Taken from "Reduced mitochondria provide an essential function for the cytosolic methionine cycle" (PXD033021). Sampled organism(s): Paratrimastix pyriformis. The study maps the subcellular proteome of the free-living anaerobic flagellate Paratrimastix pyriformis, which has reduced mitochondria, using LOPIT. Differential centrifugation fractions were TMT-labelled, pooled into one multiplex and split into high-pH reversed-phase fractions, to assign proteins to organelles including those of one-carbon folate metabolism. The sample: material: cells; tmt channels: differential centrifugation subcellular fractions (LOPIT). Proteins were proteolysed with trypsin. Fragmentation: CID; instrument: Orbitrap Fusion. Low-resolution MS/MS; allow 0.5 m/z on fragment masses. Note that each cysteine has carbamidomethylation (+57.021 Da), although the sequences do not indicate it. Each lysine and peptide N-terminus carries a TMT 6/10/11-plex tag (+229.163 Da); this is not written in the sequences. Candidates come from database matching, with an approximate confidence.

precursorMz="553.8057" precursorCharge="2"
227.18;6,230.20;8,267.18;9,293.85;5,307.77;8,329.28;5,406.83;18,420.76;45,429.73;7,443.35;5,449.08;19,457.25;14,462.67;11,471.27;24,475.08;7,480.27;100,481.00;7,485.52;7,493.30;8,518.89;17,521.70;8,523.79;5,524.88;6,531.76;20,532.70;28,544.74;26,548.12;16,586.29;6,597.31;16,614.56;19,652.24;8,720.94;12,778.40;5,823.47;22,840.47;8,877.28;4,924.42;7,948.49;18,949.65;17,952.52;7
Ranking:
  VREPETF - 0.98
Molecular formula: C47[13C]4H80N11[15N]O15 | Monoisotopic mass: 1105.5971 Da | Precursor error: -0.2 ppm | Source protein: dolichyl-diphosphooligosaccharide--protein glycotransferase (PAPYR_2101, A0ABQ8UQT7) | Protein positions: 1555-1561
Peaks accounted for: 267.18: y2+; 329.28: b1+; 420.76: b5++; 457.25: a2+; 471.27: b6++; 485.52: b2+; 493.30: y4+; 544.74: parent-H2O++; 586.29: a3+; 597.31: b3-NH3+; 614.56: b3+; 778.40: y6+; 823.47: b5-NH3+; 840.47: b5+; 924.42: b6-NH3+